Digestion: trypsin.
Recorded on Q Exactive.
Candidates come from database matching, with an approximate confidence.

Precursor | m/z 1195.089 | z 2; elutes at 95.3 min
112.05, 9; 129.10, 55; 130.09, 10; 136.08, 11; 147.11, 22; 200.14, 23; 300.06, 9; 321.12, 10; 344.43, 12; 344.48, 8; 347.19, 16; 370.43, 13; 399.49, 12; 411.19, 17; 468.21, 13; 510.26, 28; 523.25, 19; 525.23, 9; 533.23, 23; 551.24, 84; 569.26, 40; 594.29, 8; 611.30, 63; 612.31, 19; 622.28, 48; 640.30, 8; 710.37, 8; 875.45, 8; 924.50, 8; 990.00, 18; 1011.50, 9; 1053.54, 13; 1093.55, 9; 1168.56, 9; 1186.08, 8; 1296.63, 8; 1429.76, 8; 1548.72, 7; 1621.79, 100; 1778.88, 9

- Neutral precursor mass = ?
  Computed: 2388.163 Da. Method: (m/z − 1.00728) × 2.

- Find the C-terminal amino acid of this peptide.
  It is lysine (K).

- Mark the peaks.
    147.11 y1+
  347.19 y3+
  510.26 y4+
  611.30 y5+
  710.37 y6+
  924.50 y8+
  1053.54 y9+
  1168.56 y10+
  1296.63 y11+
  1621.79 y14+
  875.45 y15++
  990.00 y18++
  411.19 b4+
  468.21 b5+
  569.26 b6+
  640.30 b7+
  1093.55 b11+
  1778.88 b17+
  129.10 y1-H2O+
  130.09 y1-NH3+
  551.24 b6-H2O+
  622.28 b7-H2O+
  1548.72 b15-H2O+
  1186.08 parent-H2O++
  200.14 internal-AK
  136.08 imm Y

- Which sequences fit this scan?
  (pyro)-QLADGTAKPEVQDETLVTYAEK (confidence 0.99)

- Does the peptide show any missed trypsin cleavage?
  No missed sites.